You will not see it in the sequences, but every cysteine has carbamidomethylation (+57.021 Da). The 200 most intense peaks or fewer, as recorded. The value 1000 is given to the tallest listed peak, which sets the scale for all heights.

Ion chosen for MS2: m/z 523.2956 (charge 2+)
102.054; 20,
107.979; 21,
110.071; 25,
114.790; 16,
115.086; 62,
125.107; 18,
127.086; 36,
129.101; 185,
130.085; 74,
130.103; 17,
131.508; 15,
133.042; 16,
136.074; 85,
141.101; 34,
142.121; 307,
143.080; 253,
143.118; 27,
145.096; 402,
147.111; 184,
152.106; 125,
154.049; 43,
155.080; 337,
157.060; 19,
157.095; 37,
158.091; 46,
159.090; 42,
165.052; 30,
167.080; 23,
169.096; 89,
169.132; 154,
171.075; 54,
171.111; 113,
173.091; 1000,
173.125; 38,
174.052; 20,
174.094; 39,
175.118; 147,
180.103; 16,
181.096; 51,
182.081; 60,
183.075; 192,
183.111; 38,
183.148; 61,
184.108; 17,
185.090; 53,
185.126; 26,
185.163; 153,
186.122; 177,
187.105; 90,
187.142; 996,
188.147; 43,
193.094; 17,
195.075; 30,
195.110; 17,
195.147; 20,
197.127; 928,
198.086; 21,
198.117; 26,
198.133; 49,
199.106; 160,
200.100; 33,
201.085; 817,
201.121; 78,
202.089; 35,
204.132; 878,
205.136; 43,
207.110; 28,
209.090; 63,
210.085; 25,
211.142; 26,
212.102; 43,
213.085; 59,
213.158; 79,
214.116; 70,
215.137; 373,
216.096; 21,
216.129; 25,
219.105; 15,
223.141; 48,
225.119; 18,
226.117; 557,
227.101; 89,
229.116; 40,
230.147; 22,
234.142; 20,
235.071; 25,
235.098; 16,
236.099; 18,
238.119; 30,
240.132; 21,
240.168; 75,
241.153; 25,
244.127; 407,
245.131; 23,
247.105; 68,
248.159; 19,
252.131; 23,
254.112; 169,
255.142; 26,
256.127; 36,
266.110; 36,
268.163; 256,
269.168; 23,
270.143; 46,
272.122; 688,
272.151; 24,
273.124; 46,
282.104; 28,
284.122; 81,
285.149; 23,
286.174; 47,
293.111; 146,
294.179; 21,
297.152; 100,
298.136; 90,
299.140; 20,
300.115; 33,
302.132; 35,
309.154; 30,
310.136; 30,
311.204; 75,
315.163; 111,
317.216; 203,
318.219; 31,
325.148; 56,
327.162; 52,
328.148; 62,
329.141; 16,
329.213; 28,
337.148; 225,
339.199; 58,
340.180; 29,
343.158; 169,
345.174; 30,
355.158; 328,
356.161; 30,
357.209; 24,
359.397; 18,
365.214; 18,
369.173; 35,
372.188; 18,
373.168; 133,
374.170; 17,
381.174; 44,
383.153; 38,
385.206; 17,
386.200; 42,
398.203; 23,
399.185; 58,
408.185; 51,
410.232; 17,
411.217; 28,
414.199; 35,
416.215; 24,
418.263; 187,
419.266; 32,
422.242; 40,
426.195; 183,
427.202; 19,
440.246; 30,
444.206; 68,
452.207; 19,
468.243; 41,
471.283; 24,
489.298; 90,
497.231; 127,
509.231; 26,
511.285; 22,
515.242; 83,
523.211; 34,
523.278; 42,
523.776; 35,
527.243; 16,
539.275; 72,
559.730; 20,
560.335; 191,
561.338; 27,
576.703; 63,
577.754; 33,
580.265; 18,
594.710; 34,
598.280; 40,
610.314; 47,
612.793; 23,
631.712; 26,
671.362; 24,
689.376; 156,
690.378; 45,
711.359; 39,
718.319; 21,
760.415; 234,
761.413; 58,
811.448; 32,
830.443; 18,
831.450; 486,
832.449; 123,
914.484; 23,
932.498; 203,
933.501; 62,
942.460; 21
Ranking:
- ITAAEAATIGK - 99%
Monoisotopic mass: 1044.5815 Da
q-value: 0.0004
Stretches of unproven order: none
Peak labels: imm E 102.054, y1-H2O 129.101, y1-NH3 130.085, y1-H2O 13C 130.103, y1 147.111, y2-H2O 186.122, y2-NH3 187.105, a2 187.142, a2 13C 188.147, b2-H2O 197.127, y2 204.132, y2 13C 205.136, b2 215.137, internal TAA-H2O 226.117, internal TAA 244.127, internal TAA 13C 245.131, internal AAE-H2O 254.112, b3-H2O 268.163, b3-H2O 13C 269.168, internal AAE 272.122, internal AAE 13C 273.124, b3 286.174, y3 317.216, y3 13C 318.219, a4 329.213, b4-H2O 339.199, internal AAEA 343.158, b4 357.209, internal TAAE 373.168, internal TAAE 13C 374.170, y4 418.263, y4 13C 419.266, b5-H2O 468.243, y5-H2O 471.283, y5 489.298, b6-H2O 539.275, y6 560.335, y6 13C 561.338, b7-H2O 610.314, y7-H2O 671.362, y7 689.376, y7 13C 690.378, b8-H2O 711.359, y8 760.415, y8 13C 761.413, y9 831.450, y9 13C 832.449, y10-H2O 914.484, y10 932.498, y10 13C 933.501

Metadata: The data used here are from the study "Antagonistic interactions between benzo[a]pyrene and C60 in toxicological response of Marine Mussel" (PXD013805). The sample analysed here came from Mytilus galloprovincialis. Conditions of this sample: material: digestive gland. Protease: trypsin. Acquisition instrument: LTQ Orbitrap Velos.